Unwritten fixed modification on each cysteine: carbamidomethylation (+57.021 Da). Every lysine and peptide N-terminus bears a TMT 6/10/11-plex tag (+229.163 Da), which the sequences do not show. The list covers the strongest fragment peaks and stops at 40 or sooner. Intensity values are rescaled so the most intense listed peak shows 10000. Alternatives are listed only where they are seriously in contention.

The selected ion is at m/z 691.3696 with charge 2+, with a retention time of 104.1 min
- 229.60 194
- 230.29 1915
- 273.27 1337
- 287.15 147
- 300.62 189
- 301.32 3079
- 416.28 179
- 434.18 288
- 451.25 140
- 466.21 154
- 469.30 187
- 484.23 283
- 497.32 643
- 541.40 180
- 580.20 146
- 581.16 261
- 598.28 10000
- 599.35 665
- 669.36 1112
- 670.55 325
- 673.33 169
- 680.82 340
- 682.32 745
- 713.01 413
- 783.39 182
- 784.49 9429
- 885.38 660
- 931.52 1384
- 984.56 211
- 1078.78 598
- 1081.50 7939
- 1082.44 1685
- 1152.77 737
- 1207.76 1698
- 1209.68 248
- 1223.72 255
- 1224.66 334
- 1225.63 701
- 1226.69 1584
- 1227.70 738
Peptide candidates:
1. APVTADFFER: very high, 99%
Chemical formula: C61[13C]4H97N14[15N]O18 | Theoretical neutral mass: 1380.7241 Da | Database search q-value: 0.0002 | From protein: arginine--tRNA ligase (PAPYR_3916, A0ABQ8UKX4) | Taxon: Paratrimastix pyriformis | Stretches of unproven order: T4-A5, D6-F7
Annotated peaks:
- 229.60 194 "?"
- 230.29 1915 "?"
- 273.27 1337 "a1"
- 287.15 147 "?"
- 300.62 189 "?"
- 301.32 3079 "b1"
- 416.28 179 "?"
- 434.18 288 "?"
- 451.25 140 "y3"
- 466.21 154 "?"
- 469.30 187 "a3"
- 484.23 283 "?"
- 497.32 643 "b3"
- 541.40 180 "?"
- 580.20 146 "?"
- 581.16 261 "?"
- 598.28 10000 "y4 or b4"
- 599.35 665 "?"
- 669.36 1112 "b5"
- 670.55 325 "b5 13C"
- 673.33 169 "?"
- 680.82 340 "?"
- 682.32 745 "precursor-H2O++"
- 713.01 413 "?"
- 783.39 182 "?"
- 784.49 9429 "y6 or b6"
- 885.38 660 "y7"
- 931.52 1384 "b7"
- 984.56 211 "y8"
- 1078.78 598 "b8"
- 1081.50 7939 "y9"
- 1082.44 1685 "y9 13C"
- 1152.77 737 "?"
- 1207.76 1698 "b9"
- 1209.68 248 "?"
- 1223.72 255 "?"
- 1224.66 334 "?"
- 1225.63 701 "?"
- 1226.69 1584 "?"
- 1227.70 738 "?"

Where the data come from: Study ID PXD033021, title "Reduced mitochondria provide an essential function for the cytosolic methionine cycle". Taxon: Paratrimastix pyriformis. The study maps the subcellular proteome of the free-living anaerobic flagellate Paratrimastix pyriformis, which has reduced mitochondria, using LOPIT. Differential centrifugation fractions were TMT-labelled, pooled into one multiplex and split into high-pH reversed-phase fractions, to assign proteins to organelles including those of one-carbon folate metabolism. Conditions of this sample: material: cells; tmt channels: differential centrifugation subcellular fractions (LOPIT). The digest was prepared with trypsin. Note that the data were acquired on Orbitrap Fusion with CID fragmentation. Fragment m/z values are accurate only to about 0.5.